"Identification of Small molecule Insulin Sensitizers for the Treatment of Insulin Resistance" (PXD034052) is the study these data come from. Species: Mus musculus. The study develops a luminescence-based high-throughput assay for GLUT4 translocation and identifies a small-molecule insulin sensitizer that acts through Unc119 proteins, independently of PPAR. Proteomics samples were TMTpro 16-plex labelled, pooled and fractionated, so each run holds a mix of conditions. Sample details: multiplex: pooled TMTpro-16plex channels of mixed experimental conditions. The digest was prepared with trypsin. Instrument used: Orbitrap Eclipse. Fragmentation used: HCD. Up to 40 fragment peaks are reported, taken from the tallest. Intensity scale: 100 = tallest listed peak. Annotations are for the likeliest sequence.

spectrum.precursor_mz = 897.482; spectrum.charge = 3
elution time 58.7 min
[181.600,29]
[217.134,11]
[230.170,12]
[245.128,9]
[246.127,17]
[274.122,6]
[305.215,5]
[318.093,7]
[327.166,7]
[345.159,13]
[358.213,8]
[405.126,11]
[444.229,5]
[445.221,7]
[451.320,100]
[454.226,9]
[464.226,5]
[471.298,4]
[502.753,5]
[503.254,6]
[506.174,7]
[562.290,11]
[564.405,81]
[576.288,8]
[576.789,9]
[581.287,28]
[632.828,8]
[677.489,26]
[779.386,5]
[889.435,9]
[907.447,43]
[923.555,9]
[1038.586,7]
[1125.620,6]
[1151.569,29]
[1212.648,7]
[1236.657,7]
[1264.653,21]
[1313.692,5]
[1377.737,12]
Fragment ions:
217.13 → int(PF-CO)
245.13 → int(PF)
246.13 → a2
274.12 → b2
305.22 → intact tag
318.09 → int(SDD)
327.17 → int(PTQ)
345.16 → b3
358.21 → int(PFI)
405.13 → int(SSDD)
444.23 → b4
445.22 → b8-H2O++
451.32 → y1
454.23 → b8++
464.23 → int(HPTQ)
471.30 → int(PFIL)
502.75 → b9++
503.25 → b9++ M+1
564.41 → y2
576.29 → b10++
576.79 → b10++ M+1
581.29 → b5
632.83 → b11++
677.49 → y3
779.39 → b7
889.44 → b8-H2O
907.45 → b8
923.56 → y5
1038.59 → y6
1125.62 → y7
1151.57 → b10
1212.65 → y8
1236.66 → a11
1264.65 → b11
1313.69 → y9
1377.74 → b12
Possible identities:
  C[Carbamidomethyl]IAVHPTQPFILTSSDDMLIK[TMTpro] (confidence 99%)
PTMs: carbamidomethylation on C1 and a TMTpro tag on K21; Formula: C114[13C]7H197N27[15N]2O35S2; Share of listed intensity explained: 90%; Bonds covered: 17 of 20; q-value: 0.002; From protein: Coatomer subunit beta' (Copb2, O55029); Protein positions: 104-124; Species: Mus musculus; Measured neutral mass: 2689.424 Da